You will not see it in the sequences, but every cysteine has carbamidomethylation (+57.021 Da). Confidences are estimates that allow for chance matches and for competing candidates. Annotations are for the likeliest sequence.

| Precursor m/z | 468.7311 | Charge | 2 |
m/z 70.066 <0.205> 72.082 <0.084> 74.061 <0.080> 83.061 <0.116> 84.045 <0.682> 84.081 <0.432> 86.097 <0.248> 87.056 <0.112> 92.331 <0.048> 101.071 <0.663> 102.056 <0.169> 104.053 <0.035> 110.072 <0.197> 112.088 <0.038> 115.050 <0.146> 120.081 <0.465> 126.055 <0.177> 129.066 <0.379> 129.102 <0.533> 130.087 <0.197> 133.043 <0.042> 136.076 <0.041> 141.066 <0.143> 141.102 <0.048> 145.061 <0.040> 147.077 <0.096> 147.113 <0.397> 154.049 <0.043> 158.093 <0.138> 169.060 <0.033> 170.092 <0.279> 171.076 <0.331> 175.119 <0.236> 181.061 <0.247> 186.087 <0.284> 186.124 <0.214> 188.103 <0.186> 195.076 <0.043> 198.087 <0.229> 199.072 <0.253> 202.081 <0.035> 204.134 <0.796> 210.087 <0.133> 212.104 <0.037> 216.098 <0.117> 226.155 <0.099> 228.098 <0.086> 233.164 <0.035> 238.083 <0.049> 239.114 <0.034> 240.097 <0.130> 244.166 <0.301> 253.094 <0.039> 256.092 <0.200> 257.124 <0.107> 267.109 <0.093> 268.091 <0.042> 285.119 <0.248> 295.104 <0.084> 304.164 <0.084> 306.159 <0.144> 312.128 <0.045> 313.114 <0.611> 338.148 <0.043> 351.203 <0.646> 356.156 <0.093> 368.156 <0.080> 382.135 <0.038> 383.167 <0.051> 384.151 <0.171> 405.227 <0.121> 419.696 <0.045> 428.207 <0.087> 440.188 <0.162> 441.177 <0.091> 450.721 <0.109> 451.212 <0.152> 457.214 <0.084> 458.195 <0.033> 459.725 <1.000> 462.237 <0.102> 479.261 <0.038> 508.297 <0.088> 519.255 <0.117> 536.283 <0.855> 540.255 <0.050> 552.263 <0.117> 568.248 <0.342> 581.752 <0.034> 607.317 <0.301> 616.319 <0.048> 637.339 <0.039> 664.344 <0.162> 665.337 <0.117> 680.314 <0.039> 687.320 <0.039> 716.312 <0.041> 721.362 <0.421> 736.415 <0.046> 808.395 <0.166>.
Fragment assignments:
m/z 147.11: y1 +K
m/z 204.13: y2 +G
m/z 351.20: y3 +F
m/z 479.26: y4 +Q
m/z 536.28: y5 +G
m/z 607.32: y6 +A
m/z 304.16: y6^2
m/z 664.34: y7 +G
m/z 721.36: y8 +G
m/z 808.40: y9 +S
m/z 216.10: b2 +QS
m/z 458.20: b6
m/z 129.10: y1-18
m/z 130.09: y1-17
m/z 186.12: y2-18
m/z 462.24: y4-17
m/z 519.26: y5-17
m/z 198.09: b2-18
m/z 199.07: b2-17
m/z 256.09: b3-17
m/z 312.13: b4-18
m/z 313.11: b4-17
m/z 383.17: b5-18
m/z 384.15: b5-17
m/z 440.19: b6-18
m/z 441.18: b6-17
m/z 568.25: b7-18
m/z 101.07: a1
m/z 188.10: a2
m/z 459.73: p-18^2
m/z 87.06: internal GG-28
m/z 115.05: internal GG
m/z 129.07: internal GA
m/z 145.06: internal SG
m/z 158.09: internal GQ-28
m/z 186.09: internal GQ
m/z 202.08: internal SGG
m/z 257.12: internal AGQ
m/z 84.05: imm(Q-17)
m/z 84.08: imm(K-17)
m/z 120.08: imm(F)
Top hit: QSGGAGQFGK
Estimated confidence: 99%
Precursor error: +1.7 ppm; Explained intensity: 67%; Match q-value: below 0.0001; Precursor neutral mass: 935.448 Da; Order taken from the database: none

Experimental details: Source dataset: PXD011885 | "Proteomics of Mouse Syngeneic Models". The sample derives from Mus musculus. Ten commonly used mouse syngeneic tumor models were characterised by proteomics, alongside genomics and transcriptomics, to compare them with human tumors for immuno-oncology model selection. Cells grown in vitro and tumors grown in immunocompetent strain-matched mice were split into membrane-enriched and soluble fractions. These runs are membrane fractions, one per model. Recorded for this sample: strain: LLCsr; tumor type: lung cancer; extract: membrane-enriched fraction. Protein digestion was performed with trypsin. Recorded with HCD fragmentation (instrument: Q Exactive).